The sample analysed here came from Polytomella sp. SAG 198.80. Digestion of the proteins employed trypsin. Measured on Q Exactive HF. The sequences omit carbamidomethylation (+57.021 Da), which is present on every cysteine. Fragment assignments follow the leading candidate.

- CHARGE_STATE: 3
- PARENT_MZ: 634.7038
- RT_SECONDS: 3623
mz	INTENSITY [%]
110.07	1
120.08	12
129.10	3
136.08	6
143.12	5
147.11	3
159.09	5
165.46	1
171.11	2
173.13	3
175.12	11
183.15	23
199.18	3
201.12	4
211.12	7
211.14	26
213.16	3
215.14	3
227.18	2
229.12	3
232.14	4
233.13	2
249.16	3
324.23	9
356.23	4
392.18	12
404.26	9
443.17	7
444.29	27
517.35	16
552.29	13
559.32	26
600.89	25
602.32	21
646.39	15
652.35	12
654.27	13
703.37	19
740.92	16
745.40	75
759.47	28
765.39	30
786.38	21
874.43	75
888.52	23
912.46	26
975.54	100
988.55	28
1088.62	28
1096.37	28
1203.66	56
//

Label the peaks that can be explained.
* 175.12 = y1 +R
* 404.26 = y3 +TK
* 517.35 = y4 +L
* 646.39 = y5 +E
* 759.47 = y6 +L
* 888.52 = y7 +E
* 975.54 = y8 +S
* 1088.62 = y9 +L
* 1203.66 = y10 +D
* 213.16 = b2 +VI
* 324.23 = int(IPI)
* 392.18 = int(LYD)
* 602.32 = int(PILYD)
* 136.08 = imm. Y

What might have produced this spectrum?
VIPILYDLSELELTKR
Match probability: 99%

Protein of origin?
folate gamma-glutamyl hydrolase (PPAR00522_LOCUS8026, A0A7S0UXU9, Polytomella parva), residues 81 to 96.

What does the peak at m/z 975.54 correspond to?
You are looking at y8 at m/z 975.54, which corresponds to the last 8 residues (SELELTKR), charge 1+.

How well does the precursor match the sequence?
By calculation the m/z is 634.7031, which means an error of +1.2 ppm.

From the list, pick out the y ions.
y1, y3, y4, y5, y6, y7, y8, y9 and y10.